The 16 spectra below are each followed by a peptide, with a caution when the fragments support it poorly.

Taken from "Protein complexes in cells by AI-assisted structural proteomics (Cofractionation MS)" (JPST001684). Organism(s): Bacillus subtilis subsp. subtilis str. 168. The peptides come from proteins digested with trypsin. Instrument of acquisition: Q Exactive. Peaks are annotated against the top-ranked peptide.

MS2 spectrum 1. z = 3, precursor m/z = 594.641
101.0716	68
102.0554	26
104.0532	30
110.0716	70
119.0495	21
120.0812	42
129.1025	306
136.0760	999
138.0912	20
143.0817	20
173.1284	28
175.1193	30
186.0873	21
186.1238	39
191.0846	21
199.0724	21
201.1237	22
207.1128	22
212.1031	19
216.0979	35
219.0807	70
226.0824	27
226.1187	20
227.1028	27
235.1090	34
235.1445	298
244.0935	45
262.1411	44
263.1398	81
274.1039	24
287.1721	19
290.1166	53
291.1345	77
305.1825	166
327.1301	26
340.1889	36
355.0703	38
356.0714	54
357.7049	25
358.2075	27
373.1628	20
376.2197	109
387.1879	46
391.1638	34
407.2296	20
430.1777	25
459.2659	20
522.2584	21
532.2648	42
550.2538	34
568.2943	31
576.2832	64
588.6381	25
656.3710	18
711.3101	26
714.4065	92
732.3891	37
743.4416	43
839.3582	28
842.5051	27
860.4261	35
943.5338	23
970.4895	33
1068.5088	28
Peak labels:
  262.1411 y2
  714.4065 y6
  357.7049 y6^2+
  842.5051 y7
  943.5338 y8
  711.3101 b5
  839.3582 b6
  1068.5088 b8
  129.1025 y1-18
  102.0554 a1
  588.6381 prec-18^3+
  340.1889 internal PEL
  358.2075 internal QTK
  568.2943 internal PELLD
  101.0716 imm(Q)
  120.0812 imm(F)
  136.0760 imm(Y)
Interpretation: EDRYFQTKPELLDK (very likely)
Source protein: ATP-dependent zinc metalloprotease FtsH (ftsH, P37476)

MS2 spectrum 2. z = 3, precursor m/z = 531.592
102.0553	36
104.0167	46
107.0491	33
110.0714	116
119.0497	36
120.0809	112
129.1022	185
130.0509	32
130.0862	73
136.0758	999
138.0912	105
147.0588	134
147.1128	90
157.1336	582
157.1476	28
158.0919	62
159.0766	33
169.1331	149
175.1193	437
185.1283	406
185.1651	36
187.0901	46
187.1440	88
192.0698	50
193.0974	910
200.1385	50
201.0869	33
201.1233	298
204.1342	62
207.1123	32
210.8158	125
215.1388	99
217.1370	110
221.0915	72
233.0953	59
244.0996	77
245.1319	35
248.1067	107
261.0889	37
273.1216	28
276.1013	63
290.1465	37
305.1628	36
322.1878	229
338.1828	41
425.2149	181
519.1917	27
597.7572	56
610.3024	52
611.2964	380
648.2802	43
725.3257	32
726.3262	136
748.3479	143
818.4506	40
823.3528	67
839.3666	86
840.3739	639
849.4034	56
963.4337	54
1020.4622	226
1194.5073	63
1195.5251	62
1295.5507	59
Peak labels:
  175.1193 y1
  338.1828 y2
  425.2149 y3
  611.2964 y4
  748.3479 y5
  849.4034 y6
  963.4337 y7
  1020.4622 y8
  1194.5073 y9
  597.7572 y9^2+
  1295.5507 y10
  648.2802 y10^2+
  185.1283 b2
  158.0919 y1-17
  157.1336 a2
  187.1440 internal IT-28
  215.1388 internal IT
  248.1067 internal TC[+71.0371]-28
  276.1013 internal TC[+71.0371]
  110.0714 imm(H)
  136.0758 imm(Y)
Interpretation: IAITC[+71.0371]GNTHWSYR (very likely)
Source protein: 2,3-dihydroxybenzoate-AMP ligase (dhbE, P40871)

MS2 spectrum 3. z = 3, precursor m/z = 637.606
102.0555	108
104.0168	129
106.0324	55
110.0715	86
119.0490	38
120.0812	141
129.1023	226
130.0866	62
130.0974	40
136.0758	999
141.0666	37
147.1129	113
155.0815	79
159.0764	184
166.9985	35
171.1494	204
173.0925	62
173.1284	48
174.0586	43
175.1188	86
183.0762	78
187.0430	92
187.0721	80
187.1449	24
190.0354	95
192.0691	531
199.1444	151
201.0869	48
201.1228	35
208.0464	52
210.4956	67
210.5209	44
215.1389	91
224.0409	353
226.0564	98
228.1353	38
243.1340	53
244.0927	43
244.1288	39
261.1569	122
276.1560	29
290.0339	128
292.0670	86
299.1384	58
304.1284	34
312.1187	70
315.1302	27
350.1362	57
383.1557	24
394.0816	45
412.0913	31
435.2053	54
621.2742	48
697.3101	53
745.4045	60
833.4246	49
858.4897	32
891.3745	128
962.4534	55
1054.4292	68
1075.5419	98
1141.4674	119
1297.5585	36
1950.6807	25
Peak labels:
  175.1188 y1
  435.2053 y3
  697.3101 y5
  891.3745 y7
  1054.4292 y8
  1141.4674 y9
  1297.5585 y11
  187.0721 b2
  350.1362 b3
  159.0764 a2
  244.1288 internal GVS
  102.0555 imm(E)
  110.0715 imm(H)
  120.0812 imm(F)
  136.0758 imm(Y)
Interpretation: DAYYTGVSYGHFDMER (near certain)
Source protein: Uncharacterized protein YwfO (ywfO, P39651)

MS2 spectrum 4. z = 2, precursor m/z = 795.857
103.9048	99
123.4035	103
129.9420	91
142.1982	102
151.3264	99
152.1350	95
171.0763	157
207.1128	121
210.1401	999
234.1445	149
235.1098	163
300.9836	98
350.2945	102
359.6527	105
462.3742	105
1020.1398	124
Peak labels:
  234.1445 y2
  235.1098 b2
  207.1128 a2
Interpretation: SFEQHYDVSYTSK (toss-up)

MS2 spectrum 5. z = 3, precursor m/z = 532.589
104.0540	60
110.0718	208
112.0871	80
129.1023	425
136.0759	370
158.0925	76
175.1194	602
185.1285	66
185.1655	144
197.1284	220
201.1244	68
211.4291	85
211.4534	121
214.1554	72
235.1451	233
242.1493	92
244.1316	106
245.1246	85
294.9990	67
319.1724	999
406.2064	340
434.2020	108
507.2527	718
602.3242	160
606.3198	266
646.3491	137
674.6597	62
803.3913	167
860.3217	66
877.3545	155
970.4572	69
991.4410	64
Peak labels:
  175.1194 y1
  201.1244 b2
  158.0925 y1-17
  104.0540 imm(M)
  112.0871 imm(R-17)
Interpretation: SISEMLERTMDQR (toss-up)

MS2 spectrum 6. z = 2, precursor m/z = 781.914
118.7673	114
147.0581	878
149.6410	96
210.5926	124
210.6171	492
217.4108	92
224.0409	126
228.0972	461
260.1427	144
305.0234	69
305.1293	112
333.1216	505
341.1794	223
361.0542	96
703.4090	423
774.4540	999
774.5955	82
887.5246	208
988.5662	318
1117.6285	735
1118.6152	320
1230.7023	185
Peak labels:
  703.4090 y7
  774.4540 y8
  887.5246 y9
  988.5662 y10
  1117.6285 y11
  1230.7023 y12
  333.1216 b3
  305.1293 a3
Interpretation: TGC[+71.0371]IETIASATGIVR (very likely)
Source protein: Glucokinase (glcK, P54495)

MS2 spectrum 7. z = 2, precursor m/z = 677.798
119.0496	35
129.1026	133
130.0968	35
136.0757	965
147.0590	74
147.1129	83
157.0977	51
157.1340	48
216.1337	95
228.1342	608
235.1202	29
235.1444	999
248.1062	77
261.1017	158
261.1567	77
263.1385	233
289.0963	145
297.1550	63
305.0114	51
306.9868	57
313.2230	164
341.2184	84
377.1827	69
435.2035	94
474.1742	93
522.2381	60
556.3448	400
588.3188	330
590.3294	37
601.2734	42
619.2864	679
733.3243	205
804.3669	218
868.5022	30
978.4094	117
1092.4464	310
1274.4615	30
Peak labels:
  147.1129 y1
  261.1567 y2
  435.2035 y3
  522.2381 y4
  619.2864 y5
  733.3243 y6
  804.3669 y7
  978.4094 y8
  1092.4464 y9
  263.1385 b2
  377.1827 b3
  129.1026 y1-18
  601.2734 y5-18
  235.1444 a2
  261.1017 internal NC[+71.0371]-28
  289.0963 internal NC[+71.0371]
  474.1742 internal NC[+71.0371]AN
  136.0757 imm(Y)
Interpretation: YVNC[+71.0371]ANPSC[+71.0371]NK (very likely)
Source protein: tRNA uridine(34) hydroxylase (trhO, O31457)

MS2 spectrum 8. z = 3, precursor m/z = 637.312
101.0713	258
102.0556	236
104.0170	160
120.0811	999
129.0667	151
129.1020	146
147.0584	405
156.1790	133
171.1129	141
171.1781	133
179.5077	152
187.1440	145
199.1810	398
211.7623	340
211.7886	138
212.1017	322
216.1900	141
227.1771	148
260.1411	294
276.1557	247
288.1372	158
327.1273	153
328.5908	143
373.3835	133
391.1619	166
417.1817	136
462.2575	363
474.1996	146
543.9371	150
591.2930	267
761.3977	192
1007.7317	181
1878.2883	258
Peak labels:
  276.1557 y2
  462.2575 y4
  591.2930 y5
  761.3977 y7
  391.1619 b3
  129.1020 y1-18
  474.1996 b4-18
  417.1817 internal C[+71.0371]LE
  101.0713 imm(Q)
  102.0556 imm(E)
  120.0811 imm(F)
Interpretation: FDQTIC[+71.0371]LEQAVESVEK (very likely)
Source protein: Ferredoxin--NADP reductase 2 (yumC, O05268)

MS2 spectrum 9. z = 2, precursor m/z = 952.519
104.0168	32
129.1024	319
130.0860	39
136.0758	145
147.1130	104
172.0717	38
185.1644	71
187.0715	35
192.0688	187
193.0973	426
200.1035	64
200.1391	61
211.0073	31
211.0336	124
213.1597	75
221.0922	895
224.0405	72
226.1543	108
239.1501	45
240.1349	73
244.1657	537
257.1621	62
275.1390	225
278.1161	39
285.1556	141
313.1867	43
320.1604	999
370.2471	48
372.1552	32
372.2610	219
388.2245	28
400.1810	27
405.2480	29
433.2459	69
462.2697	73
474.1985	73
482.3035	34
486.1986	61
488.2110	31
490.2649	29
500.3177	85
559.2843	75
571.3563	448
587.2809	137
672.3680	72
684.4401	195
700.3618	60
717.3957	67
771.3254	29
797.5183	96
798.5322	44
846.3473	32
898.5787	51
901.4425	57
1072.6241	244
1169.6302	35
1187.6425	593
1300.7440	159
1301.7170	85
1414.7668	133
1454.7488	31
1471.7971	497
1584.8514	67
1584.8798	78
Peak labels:
  147.1130 y1
  244.1657 y2
  372.2610 y3
  500.3177 y4
  571.3563 y5
  684.4401 y6
  797.5183 y7
  898.5787 y8
  1072.6241 y9
  1187.6425 y10
  1300.7440 y11
  1414.7668 y12
  1471.7971 y13
  1584.8798 y14
  221.0922 b2
  320.1604 b3
  433.2459 b4
  490.2649 b5
  717.3957 b7
  129.1024 y1-18
  130.0860 y1-17
  226.1543 y2-18
  1169.6302 y10-18
  1454.7488 y13-17
  587.2809 b6-17
  700.3618 b7-17
  193.0973 a2
  405.2480 a4
  462.2697 a5
  172.0717 internal GN
  185.1644 internal VL-28
  200.1035 internal AQ
  213.1597 internal VL
  257.1621 internal QK
  285.1556 internal LGN
  313.1867 internal IAQ
  400.1810 internal GNID
  136.0758 imm(Y)
Interpretation: GYVLGNIDC[+71.0371]TIIAQKPK (very likely)
Source protein: 2-C-methyl-D-erythritol 2,4-cyclodiphosphate synthase (ispF, Q06756)

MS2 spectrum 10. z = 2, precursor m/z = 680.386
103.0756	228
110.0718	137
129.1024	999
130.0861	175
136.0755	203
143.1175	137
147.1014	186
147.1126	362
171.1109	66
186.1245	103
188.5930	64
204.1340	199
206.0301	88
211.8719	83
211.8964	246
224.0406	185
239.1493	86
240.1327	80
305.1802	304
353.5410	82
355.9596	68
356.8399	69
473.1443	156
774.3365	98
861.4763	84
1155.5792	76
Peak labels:
  147.1126 y1
  204.1340 y2
  305.1802 y3
  861.4763 y8
  129.1024 y1-18
  130.0861 y1-17
  186.1245 y2-18
  239.1493 b2-18
  240.1327 b2-17
Interpretation: KQEIC[+71.0371]IVAVTGK (very likely)
Source protein: 5-deoxy-glucuronate isomerase (iolB, P42413)

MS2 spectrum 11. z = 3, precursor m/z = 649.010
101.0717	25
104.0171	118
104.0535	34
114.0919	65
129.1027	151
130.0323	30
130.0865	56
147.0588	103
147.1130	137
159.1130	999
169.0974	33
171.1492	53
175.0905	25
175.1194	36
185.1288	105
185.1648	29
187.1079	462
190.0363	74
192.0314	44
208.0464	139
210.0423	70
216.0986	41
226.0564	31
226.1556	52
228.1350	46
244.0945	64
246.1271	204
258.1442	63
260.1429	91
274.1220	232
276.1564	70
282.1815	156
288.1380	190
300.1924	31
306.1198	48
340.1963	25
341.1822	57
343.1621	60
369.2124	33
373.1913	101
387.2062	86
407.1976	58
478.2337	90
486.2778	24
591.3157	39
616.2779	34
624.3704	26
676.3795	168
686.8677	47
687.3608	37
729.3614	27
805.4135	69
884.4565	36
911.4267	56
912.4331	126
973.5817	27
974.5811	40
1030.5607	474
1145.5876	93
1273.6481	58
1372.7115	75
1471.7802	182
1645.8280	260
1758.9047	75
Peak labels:
  147.1130 y1
  276.1564 y2
  407.1976 y3
  478.2337 y4
  591.3157 y5
  805.4135 y7
  1030.5607 y9
  1145.5876 y10
  1273.6481 y11
  1372.7115 y12
  686.8677 y12^2+
  1471.7802 y13
  1645.8280 y14
  1758.9047 y15
  187.1079 b2
  300.1924 b3
  129.1027 y1-18
  130.0865 y1-17
  258.1442 y2-18
  169.0974 b2-18
  282.1815 b3-18
  159.1130 a2
  185.1288 internal IA
  216.0986 internal QD-28
  226.1556 internal PK
  228.1350 internal VQ
  244.0945 internal QD
  246.1271 internal C[+71.0371]V-28
  260.1429 internal IC[+71.0371]-28
  274.1220 internal C[+71.0371]V
  288.1380 internal IC[+71.0371]
  341.1822 internal DPK
  343.1621 internal VQD
  373.1913 internal C[+71.0371]VV
  387.2062 internal VIC[+71.0371]
  486.2778 internal VIC[+71.0371]V
  624.3704 internal PKDVIA
  101.0717 imm(Q)
  104.0535 imm(M)
Interpretation: SVIC[+71.0371]VVQDPKDVIAMEK (very likely)
Source protein: Recombination protein RecR (recR, P24277)

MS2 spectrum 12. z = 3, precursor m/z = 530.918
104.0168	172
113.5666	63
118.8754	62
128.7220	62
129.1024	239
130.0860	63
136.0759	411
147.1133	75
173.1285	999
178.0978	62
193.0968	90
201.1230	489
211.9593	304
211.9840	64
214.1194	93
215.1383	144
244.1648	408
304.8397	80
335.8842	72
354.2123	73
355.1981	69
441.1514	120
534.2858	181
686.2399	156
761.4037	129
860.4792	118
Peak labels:
  147.1133 y1
  244.1648 y2
  441.1514 b3
  686.2399 b5
  129.1024 y1-18
  130.0860 y1-17
  354.2123 y3-18
  355.1981 y3-17
  136.0759 imm(Y)
Interpretation: C[+71.0371]EHC[+71.0371]AVGYTLQPK (very likely)
Source protein: Putative protein YfkA (yfkA, O34400)

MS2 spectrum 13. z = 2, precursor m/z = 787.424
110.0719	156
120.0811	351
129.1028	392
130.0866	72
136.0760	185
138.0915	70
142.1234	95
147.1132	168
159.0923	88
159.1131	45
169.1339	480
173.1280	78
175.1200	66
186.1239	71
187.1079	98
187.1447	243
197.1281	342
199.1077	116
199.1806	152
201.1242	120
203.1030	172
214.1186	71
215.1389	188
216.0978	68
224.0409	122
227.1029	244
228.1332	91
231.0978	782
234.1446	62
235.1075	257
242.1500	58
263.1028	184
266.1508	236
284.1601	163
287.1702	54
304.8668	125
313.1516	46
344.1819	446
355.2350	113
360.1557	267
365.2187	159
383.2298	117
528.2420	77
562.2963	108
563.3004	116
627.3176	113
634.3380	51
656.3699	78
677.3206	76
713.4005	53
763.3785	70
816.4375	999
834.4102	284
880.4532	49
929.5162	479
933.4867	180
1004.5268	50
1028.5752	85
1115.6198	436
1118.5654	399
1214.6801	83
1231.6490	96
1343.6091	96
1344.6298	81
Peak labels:
  147.1132 y1
  816.4375 y7
  929.5162 y8
  1028.5752 y9
  1115.6198 y10
  1214.6801 y11
  656.3699 y12^2+
  263.1028 b2
  360.1557 b3
  129.1028 y1-18
  130.0866 y1-17
  528.2420 b5-18
  627.3176 b6-18
  235.1075 a2
  266.1508 internal PVS-18
  284.1601 internal PVS
  383.2298 internal PVSV
  120.0811 imm(F)
Interpretation: DFPVSVLPGFRPDK (near certain)
Source protein: Uronate isomerase (uxaC, O34808)

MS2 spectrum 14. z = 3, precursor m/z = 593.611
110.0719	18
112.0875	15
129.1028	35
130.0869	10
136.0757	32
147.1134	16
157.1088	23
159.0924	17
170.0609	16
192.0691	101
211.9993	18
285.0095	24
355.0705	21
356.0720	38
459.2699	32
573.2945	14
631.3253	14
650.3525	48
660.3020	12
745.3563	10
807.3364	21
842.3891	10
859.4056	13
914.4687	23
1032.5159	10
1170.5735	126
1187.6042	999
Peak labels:
  631.3253 y6
  745.3563 y7
  859.4056 y8
  660.3020 b6
  807.3364 b7
  157.1088 y1-18
  842.3891 y8-17
  112.0875 imm(R-17)
Interpretation: KGEMVDM(ox)INNGNGEVR (very likely)
Source protein: Translational GTPase TypA (typA, A0AC62A2S1)

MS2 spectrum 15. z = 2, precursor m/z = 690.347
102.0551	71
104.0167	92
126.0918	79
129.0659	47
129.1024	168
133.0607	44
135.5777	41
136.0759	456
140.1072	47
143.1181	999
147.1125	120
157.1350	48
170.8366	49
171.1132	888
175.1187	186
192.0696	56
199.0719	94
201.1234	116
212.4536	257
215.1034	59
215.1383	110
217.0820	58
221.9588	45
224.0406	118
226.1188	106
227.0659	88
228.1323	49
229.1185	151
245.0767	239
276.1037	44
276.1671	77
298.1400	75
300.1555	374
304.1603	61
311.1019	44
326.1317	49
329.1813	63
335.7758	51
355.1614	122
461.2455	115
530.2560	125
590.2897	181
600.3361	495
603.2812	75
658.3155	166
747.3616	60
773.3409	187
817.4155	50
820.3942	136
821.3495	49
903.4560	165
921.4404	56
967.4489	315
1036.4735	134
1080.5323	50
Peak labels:
  147.1125 y1
  600.3361 y5
  747.3616 y6
  967.4489 y8
  1080.5323 y9
  171.1132 b2
  300.1555 b3
  129.1024 y1-18
  903.4560 y8-64
  143.1181 a2
  201.1234 internal VE-28
  226.1188 internal PQ
  229.1185 internal VE
  355.1614 internal PQE
  102.0551 imm(E)
  136.0759 imm(Y)
Interpretation: AVELGYM(ox)PQEVK (near certain)
Source protein: Putative NAD(P)H nitroreductase YdgI (ydgI, P96707)

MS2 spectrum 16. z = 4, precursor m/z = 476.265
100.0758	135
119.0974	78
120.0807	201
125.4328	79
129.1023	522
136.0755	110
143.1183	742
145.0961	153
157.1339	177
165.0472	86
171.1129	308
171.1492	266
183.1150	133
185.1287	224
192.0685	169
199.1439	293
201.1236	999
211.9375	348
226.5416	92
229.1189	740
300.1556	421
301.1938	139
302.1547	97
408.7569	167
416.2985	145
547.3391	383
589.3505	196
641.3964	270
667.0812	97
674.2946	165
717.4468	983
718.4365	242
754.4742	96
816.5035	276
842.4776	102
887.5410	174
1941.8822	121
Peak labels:
  416.2985 y3
  547.3391 y4
  183.1150 y4^3+
  717.4468 y6
  816.5035 y7
  408.7569 y7^2+
  887.5410 y8
  674.2946 b6
  129.1023 y1-18
  145.0961 a2
  300.1556 internal DLA
Interpretation: ATKEDEIDLAVGIMLRK (very likely)
Source protein: Pyrimidine-nucleoside phosphorylase (pdp, P39142)